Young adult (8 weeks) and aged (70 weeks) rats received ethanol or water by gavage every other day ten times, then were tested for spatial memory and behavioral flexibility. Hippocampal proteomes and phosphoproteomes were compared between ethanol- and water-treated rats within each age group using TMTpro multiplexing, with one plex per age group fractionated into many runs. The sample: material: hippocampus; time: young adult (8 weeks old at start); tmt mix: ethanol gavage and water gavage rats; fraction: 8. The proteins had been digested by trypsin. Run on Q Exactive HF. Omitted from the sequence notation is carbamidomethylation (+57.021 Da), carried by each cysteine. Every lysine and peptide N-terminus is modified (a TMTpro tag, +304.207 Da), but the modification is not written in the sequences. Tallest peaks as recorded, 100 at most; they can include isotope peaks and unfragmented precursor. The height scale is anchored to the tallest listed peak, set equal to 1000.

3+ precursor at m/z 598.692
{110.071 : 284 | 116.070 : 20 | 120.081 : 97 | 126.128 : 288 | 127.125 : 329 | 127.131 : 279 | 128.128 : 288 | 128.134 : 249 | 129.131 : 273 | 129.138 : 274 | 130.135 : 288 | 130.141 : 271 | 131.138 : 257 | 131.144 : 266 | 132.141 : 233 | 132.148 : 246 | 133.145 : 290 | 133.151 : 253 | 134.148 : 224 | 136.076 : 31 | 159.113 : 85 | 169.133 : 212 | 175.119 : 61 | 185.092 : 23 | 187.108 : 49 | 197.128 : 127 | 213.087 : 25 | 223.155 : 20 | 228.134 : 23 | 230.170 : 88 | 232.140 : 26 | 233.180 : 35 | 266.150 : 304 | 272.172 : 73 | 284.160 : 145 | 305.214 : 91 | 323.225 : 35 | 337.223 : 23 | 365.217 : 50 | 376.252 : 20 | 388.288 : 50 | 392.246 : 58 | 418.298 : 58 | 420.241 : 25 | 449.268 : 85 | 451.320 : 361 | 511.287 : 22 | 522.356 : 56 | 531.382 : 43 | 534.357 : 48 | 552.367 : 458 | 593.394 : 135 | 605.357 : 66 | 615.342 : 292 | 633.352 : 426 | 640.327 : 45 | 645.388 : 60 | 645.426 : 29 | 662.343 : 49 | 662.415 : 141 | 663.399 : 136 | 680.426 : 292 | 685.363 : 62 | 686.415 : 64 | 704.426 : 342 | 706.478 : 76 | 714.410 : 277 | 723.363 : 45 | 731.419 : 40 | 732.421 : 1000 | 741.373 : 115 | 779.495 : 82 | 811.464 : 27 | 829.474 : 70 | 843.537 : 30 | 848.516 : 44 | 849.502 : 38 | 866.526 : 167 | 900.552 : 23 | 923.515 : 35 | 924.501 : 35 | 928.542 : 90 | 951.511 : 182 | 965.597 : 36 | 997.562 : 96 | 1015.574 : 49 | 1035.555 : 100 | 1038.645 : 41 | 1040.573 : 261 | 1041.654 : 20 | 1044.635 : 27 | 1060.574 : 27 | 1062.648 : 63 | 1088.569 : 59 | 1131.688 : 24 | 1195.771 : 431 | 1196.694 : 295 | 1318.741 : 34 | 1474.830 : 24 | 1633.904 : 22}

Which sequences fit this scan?
SGPSVPVSVQTK
Estimated confidence: confident

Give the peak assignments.
126.128 -> reporter ion | 127.125 -> reporter ion | 127.131 -> reporter ion | 128.128 -> reporter ion | 128.134 -> reporter ion | 129.131 -> reporter ion | 129.138 -> reporter ion | 130.135 -> reporter ion | 130.141 -> reporter ion | 131.138 -> reporter ion | 131.144 -> reporter ion | 132.141 -> reporter ion | 132.148 -> reporter ion | 133.145 -> reporter ion | 133.151 -> reporter ion | 134.148 -> reporter ion | 159.113 -> int SV-CO | 169.133 -> int VP-CO | 185.092 -> int PS | 187.108 -> int SV | 197.128 -> int VP | 228.134 -> int VQ | 266.150 -> int PSV-H2O | 284.160 -> int PSV | 305.214 -> whole tag | 392.246 -> b1 | 449.268 -> b2 | 451.320 -> y1 | 511.287 -> int PVSVQ | 534.357 -> y2-H2O | 552.367 -> y2 | 605.357 -> a4 | 615.342 -> b4-H2O | 633.352 -> b4 | 662.415 -> y3-H2O | 663.399 -> y3-NH3 | 680.426 -> y3 | 704.426 -> a5 | 714.410 -> b5-H2O | 732.421 -> b5 | 779.495 -> y4 | 811.464 -> b6-H2O | 829.474 -> b6 | 848.516 -> y5-H2O | 849.502 -> y5-NH3 | 866.526 -> y5 | 900.552 -> a7 | 928.542 -> b7 | 965.597 -> y6 | 997.562 -> b8-H2O | 1015.574 -> b8 | 1044.635 -> y7-H2O | 1062.648 -> y7

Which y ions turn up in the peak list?
y1, y2, y3, y4, y5, y6 and y7.